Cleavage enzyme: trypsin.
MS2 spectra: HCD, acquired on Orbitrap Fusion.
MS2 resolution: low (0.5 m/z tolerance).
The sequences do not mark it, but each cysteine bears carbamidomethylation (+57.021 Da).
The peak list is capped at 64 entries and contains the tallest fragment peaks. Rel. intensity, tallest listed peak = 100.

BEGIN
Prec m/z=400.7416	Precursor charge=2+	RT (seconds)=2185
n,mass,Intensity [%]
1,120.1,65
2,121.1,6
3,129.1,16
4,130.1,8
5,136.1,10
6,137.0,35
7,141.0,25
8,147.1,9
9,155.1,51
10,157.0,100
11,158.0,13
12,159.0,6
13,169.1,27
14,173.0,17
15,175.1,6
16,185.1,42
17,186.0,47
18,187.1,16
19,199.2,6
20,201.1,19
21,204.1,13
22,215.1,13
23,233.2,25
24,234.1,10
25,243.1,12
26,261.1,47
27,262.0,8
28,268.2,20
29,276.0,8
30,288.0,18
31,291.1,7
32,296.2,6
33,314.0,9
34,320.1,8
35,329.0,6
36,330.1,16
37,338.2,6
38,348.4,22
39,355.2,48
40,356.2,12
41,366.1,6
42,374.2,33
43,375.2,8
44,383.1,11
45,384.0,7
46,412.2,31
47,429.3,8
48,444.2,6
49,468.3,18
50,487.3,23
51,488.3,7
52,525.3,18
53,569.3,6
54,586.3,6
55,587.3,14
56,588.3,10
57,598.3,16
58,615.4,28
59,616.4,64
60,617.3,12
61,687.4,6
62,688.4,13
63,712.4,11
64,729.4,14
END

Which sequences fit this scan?
ANFISIK[Label:13C(6)15N(2)] (prob. 99%)

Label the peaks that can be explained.
120.1: F immonium | 137.0: y_1-H2O | 155.1: y_1 | 169.1: b_2-NH3 | 186.0: b_2 | 268.2: y_2 | 338.2: y_3-NH3 | 355.2: y_3 | 356.2: y_3 13C | 429.3: b_4-NH3 | 468.3: y_4 | 615.4: y_5 | 712.4: y_6-NH3 | 729.4: y_6

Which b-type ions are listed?
b2.

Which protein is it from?
Ribosome biogenesis ATPase RIX7 (RIX7, Q07844), residues 593 to 599.

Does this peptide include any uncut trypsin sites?
Missed cleavages: none.

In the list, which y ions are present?
y1, y2, y3, y4, y5 and y6.